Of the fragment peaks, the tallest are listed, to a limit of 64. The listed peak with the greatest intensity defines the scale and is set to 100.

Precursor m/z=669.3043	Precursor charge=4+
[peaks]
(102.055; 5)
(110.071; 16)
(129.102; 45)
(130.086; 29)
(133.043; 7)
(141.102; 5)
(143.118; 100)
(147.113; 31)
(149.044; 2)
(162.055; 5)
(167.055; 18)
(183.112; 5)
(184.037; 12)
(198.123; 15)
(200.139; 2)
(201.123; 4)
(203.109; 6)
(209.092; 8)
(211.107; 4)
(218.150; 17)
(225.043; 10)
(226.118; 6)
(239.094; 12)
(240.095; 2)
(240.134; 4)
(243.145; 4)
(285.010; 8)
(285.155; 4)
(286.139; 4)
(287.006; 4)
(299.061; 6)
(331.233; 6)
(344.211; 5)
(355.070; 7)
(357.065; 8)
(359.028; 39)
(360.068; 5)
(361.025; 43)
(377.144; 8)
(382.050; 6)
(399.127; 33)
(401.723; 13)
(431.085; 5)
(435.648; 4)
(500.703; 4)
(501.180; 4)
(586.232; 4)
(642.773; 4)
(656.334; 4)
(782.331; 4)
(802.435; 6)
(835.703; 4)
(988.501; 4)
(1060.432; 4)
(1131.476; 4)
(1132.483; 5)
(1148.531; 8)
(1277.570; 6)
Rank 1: [Carbamidomethyl]-INKEC[Carbamidomethyl]C[Carbamidomethyl]HGDLLEC[Carbamidomethyl]ADDRAELAK
Confidence in the match: 65%
Lower-ranked matches: anything else, 35%
Identified fragments: 143.118 = a1, 129.102 = y1-H2O, 147.113 = y1, 130.086 = y1-NH3, 218.150 = y2, 110.071 = imm(H), 198.123 = b3-H2O++, 401.723 = y7++, 1148.531 = y10, 133.043 = imm(C(cam)), 1277.570 = y11, 331.233 = y3, 802.435 = y7, 102.055 = imm(E), 344.211 = y6++, 286.139 = internal GDL, 243.145 = internal NK, 988.501 = y9, 1131.476 = y19++, 642.773 = b10++, 285.155 = b2, 586.232 = b9++, 201.123 = y2-NH3, 200.139 = y2-H2O

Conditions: Sampled organism(s): Rattus norvegicus. Conditions of this sample: method: nanoLC-MS/MS, data-dependent acquisition, label-free. The enzyme used for digestion was trypsin.